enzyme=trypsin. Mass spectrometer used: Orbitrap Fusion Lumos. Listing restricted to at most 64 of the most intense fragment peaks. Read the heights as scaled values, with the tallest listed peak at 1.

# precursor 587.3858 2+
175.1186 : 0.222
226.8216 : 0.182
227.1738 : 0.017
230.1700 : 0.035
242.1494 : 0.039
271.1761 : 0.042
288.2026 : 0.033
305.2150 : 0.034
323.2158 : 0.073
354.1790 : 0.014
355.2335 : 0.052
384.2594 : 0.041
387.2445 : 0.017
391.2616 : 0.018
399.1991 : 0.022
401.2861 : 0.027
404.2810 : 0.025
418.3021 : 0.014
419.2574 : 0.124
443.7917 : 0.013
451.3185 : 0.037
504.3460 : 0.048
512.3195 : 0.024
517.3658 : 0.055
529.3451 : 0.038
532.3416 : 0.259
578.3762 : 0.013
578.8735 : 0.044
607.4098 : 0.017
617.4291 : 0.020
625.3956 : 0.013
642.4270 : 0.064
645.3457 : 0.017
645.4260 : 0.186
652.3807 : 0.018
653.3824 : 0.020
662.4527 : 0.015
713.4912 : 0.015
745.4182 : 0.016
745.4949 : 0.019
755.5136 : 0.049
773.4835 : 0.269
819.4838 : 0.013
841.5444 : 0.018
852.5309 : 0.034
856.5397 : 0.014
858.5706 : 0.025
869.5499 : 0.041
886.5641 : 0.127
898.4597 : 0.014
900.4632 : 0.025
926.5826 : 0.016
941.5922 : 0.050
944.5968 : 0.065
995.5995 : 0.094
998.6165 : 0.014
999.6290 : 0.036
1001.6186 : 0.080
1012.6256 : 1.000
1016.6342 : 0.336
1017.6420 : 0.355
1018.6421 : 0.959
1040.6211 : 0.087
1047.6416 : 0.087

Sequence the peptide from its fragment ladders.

The precursor has m/z 587.3858 and charge 2+, which gives a neutral mass of 1172.757 Da.

y series, read from the C-terminus, starting from water plus a proton (19.018):
y1 175.1186: +156.1008 = R
y2 288.2026: +113.0840 = L/I
y3 401.2861: +113.0835 = L/I
y4 529.3451: +128.0590 = Q
y5 642.4270: +113.0819 = L/I
y6 755.5136: +113.0866 = L/I
From the last y ion up to MH+: 418.25 = N with the terminal +304.21

b series, N-terminal end first, starting from the mass of a proton (1.007):
b1 419.2574: +418.2501 = N with the terminal +304.21
b2 532.3416: +113.0842 = L/I
b3 645.4260: +113.0844 = L/I
b4 773.4835: +128.0575 = Q
b5 886.5641: +113.0806 = L/I
Mass difference, last b ion to MH+ minus H2O: 269.19 = a gap that could be L/I + R

The spectrum matches [+304.2071]-NIIQLLR, whose calculated mass is 1172.757 Da. The mass differences alone cannot distinguish L from I.

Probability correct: 99%
Interpreted peaks:
175.1186,y_1+
288.2026,y_2+
401.2861,y_3+
529.3451,y_4+
642.4270,y_5+
755.5136,y_6+
419.2574,b_1+
532.3416,b_2+
645.4260,b_3+
773.4835,b_4+
886.5641,b_5+
271.1761,y_2-NH3+
384.2594,y_3-NH3+
512.3195,y_4-NH3+
391.2616,a_1+
504.3460,a_2+
617.4291,a_3+
858.5706,a_5+
578.3762,precursor-H2O++
578.8735,precursor-NH3++
355.2335,int IIQ
305.2150,whole tag